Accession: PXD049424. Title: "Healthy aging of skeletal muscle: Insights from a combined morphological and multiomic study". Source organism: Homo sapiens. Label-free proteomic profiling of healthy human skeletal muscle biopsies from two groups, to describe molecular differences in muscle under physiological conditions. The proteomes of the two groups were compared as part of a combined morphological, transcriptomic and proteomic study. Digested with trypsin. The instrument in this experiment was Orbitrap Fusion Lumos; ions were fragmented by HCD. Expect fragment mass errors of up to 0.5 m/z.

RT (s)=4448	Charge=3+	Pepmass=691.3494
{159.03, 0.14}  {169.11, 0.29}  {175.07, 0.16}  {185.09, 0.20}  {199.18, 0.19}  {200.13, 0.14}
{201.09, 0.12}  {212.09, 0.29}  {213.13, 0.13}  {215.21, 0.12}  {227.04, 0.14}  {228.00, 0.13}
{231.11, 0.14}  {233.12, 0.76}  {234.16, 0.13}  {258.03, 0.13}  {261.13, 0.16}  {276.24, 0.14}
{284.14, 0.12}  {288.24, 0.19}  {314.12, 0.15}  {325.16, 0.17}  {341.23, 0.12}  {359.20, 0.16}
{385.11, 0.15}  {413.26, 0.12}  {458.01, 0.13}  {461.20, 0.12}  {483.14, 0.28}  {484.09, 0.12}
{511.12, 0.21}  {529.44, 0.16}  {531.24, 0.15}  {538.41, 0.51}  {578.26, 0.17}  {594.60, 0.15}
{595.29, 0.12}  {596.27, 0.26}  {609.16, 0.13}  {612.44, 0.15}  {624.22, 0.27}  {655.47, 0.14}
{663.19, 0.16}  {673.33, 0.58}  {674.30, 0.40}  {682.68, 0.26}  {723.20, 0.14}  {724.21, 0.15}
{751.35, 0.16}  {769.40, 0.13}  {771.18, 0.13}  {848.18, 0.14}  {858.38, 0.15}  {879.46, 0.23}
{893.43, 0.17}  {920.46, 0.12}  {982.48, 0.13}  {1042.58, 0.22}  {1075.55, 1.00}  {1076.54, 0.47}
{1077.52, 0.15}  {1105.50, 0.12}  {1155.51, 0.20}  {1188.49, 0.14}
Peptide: M(+15.99)IPC(+47.98)DFLIPVQTQHPIR
P(correct): 80%
Observed mass: 2071.026 Da
Fragment ions:
175.07	y1
233.12	a2
261.13	b2
288.24	y2
385.11	y3
538.41	y9++
595.29	y10++
624.22	b5
751.35	y6
771.18	b6
858.38	y14++
879.46	y7
1075.55	y9
1076.54	y9 iso1
1188.49	y10